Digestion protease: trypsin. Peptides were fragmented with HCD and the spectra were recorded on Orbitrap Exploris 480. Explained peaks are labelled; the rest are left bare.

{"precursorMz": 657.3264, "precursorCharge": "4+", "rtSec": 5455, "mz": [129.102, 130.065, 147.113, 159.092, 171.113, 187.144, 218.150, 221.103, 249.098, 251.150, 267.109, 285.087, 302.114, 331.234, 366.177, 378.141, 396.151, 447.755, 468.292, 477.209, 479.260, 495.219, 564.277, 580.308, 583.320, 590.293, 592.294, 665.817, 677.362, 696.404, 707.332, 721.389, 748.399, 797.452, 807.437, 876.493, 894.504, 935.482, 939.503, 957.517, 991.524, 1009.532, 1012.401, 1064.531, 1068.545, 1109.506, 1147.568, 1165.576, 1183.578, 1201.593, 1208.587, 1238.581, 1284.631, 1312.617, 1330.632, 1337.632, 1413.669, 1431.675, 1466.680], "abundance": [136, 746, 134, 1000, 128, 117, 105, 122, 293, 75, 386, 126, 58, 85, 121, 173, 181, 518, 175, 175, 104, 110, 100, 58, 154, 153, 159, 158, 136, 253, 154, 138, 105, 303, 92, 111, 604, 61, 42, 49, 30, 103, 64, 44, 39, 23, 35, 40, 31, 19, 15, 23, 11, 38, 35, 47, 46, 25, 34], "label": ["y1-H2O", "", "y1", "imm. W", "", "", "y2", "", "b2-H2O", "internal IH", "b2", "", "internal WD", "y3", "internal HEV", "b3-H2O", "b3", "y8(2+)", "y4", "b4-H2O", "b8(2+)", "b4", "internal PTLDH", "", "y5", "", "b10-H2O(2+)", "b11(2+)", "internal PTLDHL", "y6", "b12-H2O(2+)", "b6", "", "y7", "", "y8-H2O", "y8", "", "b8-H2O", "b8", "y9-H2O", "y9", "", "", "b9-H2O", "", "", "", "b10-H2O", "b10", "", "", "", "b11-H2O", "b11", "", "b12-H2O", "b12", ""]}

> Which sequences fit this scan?
EHEVLIHVEDETWDPTLDHLAK
Confidence: secure
Lower-ranked matches: n/a

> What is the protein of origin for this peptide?
Bifunctional 3'-5' exonuclease/ATP-dependent helicase WRN (WRN, Q14191), residues 335 to 356.

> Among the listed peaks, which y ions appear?
y1, y2, y3, y4, y5, y6, y7, y8 and y9.

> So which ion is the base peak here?
You are looking at imm. W at m/z 159.092, which corresponds to the immonium ion of tryptophan.

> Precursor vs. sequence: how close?
From the calculated m/z, 657.3251, an error of +2.1 ppm follows.